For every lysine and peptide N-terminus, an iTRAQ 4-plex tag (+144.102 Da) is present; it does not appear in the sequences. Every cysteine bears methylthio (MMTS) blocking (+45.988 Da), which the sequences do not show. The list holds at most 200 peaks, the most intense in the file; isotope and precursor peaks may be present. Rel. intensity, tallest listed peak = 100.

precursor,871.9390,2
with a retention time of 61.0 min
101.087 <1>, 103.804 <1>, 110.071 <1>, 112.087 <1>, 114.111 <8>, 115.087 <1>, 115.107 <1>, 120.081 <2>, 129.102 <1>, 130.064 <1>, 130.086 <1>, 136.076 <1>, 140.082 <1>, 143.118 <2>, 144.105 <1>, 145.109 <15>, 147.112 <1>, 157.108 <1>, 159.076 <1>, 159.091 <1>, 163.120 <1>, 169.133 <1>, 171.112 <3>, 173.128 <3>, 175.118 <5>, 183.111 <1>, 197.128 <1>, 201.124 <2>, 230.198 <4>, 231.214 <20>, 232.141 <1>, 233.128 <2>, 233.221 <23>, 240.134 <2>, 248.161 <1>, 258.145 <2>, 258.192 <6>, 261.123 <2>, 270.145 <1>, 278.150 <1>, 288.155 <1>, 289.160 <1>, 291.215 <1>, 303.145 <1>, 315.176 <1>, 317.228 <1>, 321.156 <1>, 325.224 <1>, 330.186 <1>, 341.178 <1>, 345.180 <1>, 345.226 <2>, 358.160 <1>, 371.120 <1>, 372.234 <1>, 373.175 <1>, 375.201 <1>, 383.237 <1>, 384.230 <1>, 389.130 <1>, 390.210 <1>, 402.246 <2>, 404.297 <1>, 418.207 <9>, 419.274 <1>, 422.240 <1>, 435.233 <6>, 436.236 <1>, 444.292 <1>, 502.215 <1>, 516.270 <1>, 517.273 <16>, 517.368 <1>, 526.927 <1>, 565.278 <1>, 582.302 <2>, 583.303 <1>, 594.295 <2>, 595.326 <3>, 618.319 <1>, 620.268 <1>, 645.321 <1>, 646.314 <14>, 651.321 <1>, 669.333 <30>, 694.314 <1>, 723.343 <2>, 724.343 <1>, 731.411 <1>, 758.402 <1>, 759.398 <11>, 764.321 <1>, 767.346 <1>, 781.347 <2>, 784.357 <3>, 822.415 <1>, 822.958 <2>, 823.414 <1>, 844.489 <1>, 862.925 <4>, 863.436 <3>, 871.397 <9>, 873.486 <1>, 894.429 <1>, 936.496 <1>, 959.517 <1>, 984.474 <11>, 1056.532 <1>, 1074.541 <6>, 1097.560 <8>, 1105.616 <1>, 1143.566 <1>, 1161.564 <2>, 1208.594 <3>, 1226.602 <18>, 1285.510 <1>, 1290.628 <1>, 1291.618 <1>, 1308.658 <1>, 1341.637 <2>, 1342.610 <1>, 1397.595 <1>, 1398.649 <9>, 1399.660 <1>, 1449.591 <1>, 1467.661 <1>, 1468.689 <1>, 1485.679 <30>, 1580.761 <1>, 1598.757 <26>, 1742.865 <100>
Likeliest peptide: LSGDELLSDSFPYR, probability 99%
Monoisotopic mass: 1741.8645 Da; Error: -0.6 ppm; Backbone bonds with an ion: 11 of 13; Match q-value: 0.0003; Stretches of unproven order: L7-S8, P12-Y13
Peaks accounted for:
* 112.09 = immonium R-NH3
* 114.11 = reporter
* 115.11 = reporter
* 120.08 = immonium F
* 136.08 = immonium Y
* 145.11 = intact tag
* 157.11 = y1-H2O
* 173.13 = LS-CO internal
* 175.12 = y1
* 183.11 = LS-H2O internal
* 201.12 = LS internal
* 230.20 = a1
* 233.13 = PY-CO internal
* 258.19 = b1
* 261.12 = PY internal
* 317.23 = a2
* 321.16 = y2-NH3
* 345.23 = b2
* 358.16 = DEL internal
* 389.13 = SGDE internal
* 402.25 = b3
* 418.21 = y3-NH3
* 435.23 = y3
* 436.24 = y3 isotope
* 517.27 = b4
* 565.28 = y4-NH3
* 582.30 = y4
* 583.30 = y4 isotope
* 618.32 = a5
* 646.31 = b5
* 651.32 = y5-H2O
* 669.33 = y5
* 759.40 = b6
* 784.36 = y6
* 862.93 = precursor-H2O^2
* 959.52 = b8
* 984.47 = y8
* 1056.53 = b9-H2O
* 1074.54 = b9
* 1097.56 = y9
* 1143.57 = b10-H2O
* 1161.56 = b10
* 1208.59 = y10-H2O
* 1226.60 = y10
* 1290.63 = b11-H2O
* 1341.64 = y11
* 1398.65 = y12
* 1399.66 = y12 isotope
* 1467.66 = y13-H2O
* 1485.68 = y13
* 1742.87 = precursor

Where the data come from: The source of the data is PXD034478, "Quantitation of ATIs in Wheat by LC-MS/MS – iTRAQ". Species in the dataset: Triticum aestivum and Triticum turgidum subsp. durum. Conditions of this sample: material: wholemeal flour (grain); extract: total extractable protein (50% 1-propanol, Tris-HCl, DTT), tryptic peptides; itraq mix: control cultivar (114, 116) and ATI-silenced line (115, 117). Enzyme used for proteolysis: trypsin. Spectra were acquired on Q Exactive HF.